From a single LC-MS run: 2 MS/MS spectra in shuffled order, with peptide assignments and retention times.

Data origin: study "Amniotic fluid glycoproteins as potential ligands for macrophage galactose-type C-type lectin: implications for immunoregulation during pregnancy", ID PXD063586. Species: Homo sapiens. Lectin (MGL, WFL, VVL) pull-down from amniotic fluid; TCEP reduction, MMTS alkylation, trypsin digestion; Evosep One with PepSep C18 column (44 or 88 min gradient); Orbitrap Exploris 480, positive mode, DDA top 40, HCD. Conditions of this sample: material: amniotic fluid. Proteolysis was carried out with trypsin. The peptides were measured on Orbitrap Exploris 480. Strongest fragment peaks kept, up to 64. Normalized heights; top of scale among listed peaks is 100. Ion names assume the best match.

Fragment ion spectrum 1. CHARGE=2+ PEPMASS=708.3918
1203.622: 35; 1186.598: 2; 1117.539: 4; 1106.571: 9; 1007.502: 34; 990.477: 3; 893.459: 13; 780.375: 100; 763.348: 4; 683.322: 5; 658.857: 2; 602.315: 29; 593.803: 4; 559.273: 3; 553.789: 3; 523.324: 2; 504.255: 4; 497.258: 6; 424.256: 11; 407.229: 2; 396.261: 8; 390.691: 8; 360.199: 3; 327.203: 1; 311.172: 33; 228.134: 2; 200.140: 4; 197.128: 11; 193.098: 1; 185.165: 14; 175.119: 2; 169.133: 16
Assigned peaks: internal PV-CO (169.133), y_1 (175.119), a_2 (185.165), internal PV (197.128), internal NL-CO (200.140), internal NL (228.134), internal PVN (311.172), internal VNL (327.203), y_3 (360.199), y_7^2 (390.691), internal IPVN (424.256), y_4 (497.258), y_9^2 (504.255), b_5 (523.324), y_10^2 (553.789), y_11-NH3^2 (593.803), y_11^2 (602.315), y_12^2 (658.857), y_6 (683.322), y_7-NH3 (763.348), y_7 (780.375), y_8 (893.459), y_9-NH3 (990.477), y_9 (1007.502), y_10 (1106.571), y_11-NH3 (1186.598), y_11 (1203.622)
Possible peptides:
1) VIPVNLPGEHGQR 99%
RT: 24.3 min

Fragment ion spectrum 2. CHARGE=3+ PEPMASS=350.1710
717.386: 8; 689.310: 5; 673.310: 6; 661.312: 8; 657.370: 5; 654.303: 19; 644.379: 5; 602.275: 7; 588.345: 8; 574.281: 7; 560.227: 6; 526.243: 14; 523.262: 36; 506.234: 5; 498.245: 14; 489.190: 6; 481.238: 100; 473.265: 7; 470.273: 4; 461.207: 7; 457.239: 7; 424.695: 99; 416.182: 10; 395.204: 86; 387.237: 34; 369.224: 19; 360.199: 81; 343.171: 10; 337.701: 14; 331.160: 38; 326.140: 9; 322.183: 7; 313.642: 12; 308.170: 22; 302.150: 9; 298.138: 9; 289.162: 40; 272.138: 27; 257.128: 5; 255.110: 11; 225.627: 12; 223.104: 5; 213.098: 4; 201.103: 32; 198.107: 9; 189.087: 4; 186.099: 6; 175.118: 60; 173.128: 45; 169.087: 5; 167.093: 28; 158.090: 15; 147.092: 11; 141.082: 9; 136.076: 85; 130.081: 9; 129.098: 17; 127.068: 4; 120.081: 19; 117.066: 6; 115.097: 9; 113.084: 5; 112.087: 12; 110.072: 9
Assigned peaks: imm H (110.072), imm R-NH3 (112.087), imm Y (136.076), y_1-NH3 (158.090), a_2 (173.128), y_1 (175.118), b_3^2 (198.107), y_2-NH3 (272.138), y_2 (289.162), internal LH[Carbamidomethyl] (308.170), y_3-NH3 (343.171), y_3 (360.199), b_3 (395.204), y_6-NH3^2 (416.182), y_6^2 (424.695), y_7^2 (481.238), internal H[Carbamidomethyl]MY (489.190), y_4-NH3 (506.234), y_4 (523.262), b_4 (526.243), internal H[Carbamidomethyl]MYA (560.227), internal LH[Carbamidomethyl]MY (602.275), y_5 (654.303), a_5 (661.312), b_5 (689.310)
Possible peptides:
1) SLH[Carbamidomethyl]MYANR 90%
RT: 8.3 min